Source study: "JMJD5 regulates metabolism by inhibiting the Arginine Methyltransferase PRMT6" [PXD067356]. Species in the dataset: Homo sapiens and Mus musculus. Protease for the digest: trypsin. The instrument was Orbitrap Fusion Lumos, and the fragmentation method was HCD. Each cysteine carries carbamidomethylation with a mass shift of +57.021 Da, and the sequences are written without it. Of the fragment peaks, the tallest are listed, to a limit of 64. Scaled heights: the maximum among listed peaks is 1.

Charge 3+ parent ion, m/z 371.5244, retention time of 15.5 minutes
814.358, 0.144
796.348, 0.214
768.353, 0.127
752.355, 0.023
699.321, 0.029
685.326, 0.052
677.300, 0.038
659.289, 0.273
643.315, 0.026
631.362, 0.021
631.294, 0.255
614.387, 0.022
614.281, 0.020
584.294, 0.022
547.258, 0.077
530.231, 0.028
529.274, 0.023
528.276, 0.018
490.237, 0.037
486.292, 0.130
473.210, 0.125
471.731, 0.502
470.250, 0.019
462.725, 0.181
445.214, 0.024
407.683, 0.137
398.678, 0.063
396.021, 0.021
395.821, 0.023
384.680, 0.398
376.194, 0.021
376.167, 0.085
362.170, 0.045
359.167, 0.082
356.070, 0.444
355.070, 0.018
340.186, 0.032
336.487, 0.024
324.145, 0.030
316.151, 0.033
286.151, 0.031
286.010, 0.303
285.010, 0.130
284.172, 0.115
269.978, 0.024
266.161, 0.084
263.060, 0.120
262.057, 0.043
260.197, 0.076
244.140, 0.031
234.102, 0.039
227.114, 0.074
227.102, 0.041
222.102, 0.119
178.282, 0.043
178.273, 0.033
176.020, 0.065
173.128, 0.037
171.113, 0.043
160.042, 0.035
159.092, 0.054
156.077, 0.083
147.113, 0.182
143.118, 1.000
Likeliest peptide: GISRDNWHK, 99%
Mods: none
Calculated mass: 1111.5523 Da
Mass error: -0.8 ppm
Explained intensity: 39%
Bonds covered: 7 of 8
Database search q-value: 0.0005
Observed mass: 1111.551 Da
Order not fixed by the main ion series: S3-R4
Annotation: {"a(2)": 143.12, "y(7)++": 471.73, "y(1)": 147.11, "y(7)-H2O++": 462.73, "internal SRDN": 473.21, "y(2)": 284.17, "y(2)-H2O": 266.16, "internal SRD": 359.17, "y(3)-NH3++": 227.11, "immonium W": 159.09, "b(2)": 171.11, "y(5)": 699.32, "b(6)": 643.32, "b(5)": 529.27, "y(4)": 584.29, "y(3)": 470.25, "y(8)++": 528.28}